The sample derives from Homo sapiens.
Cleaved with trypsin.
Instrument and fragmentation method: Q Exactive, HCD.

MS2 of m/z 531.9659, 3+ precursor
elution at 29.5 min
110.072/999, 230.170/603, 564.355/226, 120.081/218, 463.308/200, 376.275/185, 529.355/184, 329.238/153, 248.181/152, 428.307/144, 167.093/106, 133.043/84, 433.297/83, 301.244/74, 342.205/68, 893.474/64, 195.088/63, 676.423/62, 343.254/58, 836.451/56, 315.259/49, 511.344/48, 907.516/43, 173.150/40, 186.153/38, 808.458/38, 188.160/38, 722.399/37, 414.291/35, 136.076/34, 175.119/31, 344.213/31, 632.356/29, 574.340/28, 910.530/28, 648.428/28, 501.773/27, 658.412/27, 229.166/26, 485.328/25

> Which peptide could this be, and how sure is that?
1. (tmt)-VVTFC(cam)GHTSK(tmt), 99%

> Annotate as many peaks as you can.
376.275 is y1; 463.308 is y2; 564.355 is y3; 329.238 is b1; 428.307 is b2; 529.355 is b3; 676.423 is b4; 836.451 is b5; 893.474 is b6; 342.205 is y4-H2O++; 511.344 is b3-H2O; 658.412 is b4-H2O; 301.244 is a1; 648.428 is a4; 808.458 is a5; 167.093 is internal GH-CO; 195.088 is internal GH; 110.072 is H immonium; 120.081 is F immonium; 133.043 is C(cam) immonium; 230.170 is intact tag

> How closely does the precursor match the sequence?
With a calculated m/z of 531.9656, the error comes to +0.5 ppm.

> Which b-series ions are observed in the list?
b1, b2, b3, b4, b5 and b6.

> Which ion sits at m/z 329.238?
The peak at m/z 329.238 is the ion b1, which here means the first residue (V), charge 1+.

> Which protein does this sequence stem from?
Complement C1q subcomponent subunit C (C1QC, P02747), residues 189 to 198.